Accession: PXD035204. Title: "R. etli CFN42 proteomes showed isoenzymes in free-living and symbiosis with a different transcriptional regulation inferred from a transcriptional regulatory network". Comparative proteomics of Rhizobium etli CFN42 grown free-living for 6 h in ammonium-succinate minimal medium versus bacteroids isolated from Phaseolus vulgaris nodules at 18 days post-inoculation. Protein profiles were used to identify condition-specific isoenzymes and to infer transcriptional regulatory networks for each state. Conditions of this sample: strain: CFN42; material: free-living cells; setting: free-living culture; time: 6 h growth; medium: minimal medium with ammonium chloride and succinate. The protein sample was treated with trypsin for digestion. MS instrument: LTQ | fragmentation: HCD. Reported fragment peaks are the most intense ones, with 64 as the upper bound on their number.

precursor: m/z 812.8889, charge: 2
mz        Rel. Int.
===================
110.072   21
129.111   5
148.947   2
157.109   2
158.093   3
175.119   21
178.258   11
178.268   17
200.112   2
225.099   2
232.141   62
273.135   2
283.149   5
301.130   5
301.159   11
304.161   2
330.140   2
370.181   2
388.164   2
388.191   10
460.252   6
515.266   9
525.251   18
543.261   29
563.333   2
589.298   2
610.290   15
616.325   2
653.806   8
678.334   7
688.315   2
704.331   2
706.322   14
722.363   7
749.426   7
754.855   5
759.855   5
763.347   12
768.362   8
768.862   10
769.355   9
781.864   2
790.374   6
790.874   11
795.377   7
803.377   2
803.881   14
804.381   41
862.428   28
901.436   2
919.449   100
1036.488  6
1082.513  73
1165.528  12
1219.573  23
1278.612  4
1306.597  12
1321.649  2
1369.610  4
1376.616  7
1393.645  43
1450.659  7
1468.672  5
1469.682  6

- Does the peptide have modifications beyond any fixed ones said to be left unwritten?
  Yes, it bears carbamidomethylation on C4.

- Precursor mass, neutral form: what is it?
  1623.763 Da. Working: subtract the proton mass 1.00728 from the m/z, then multiply by 2.

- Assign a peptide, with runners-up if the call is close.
  RVSC[+57.0215]IYQEEIDGR (prob. 99%)

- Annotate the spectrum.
  y1 +R at 175.12, y2 +G at 232.14, y4 +ID at 460.25, y5 +E at 589.30, y11 at 1369.61, y12 +V at 1468.67, b5 at 616.33, b8 +YQE at 1036.49, b9 +E at 1165.53, b10 +I at 1278.61, b11 +D at 1393.65, b12 +G at 1450.66, y1-H2O at 157.11, y1-NH3 at 158.09, y3-NH3 at 330.14, b11-NH3 at 1376.62, b11-H2O++ at 688.32, parent-H2O++ at 803.88, parent-NH3++ at 804.38, y12 13C at 1469.68

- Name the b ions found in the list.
  b5, b8, b9, b10, b11 and b12.

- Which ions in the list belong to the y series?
  y1, y2, y4, y5, y11 and y12.

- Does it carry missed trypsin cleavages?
  Missed cleavages: 1; C-terminal to R1.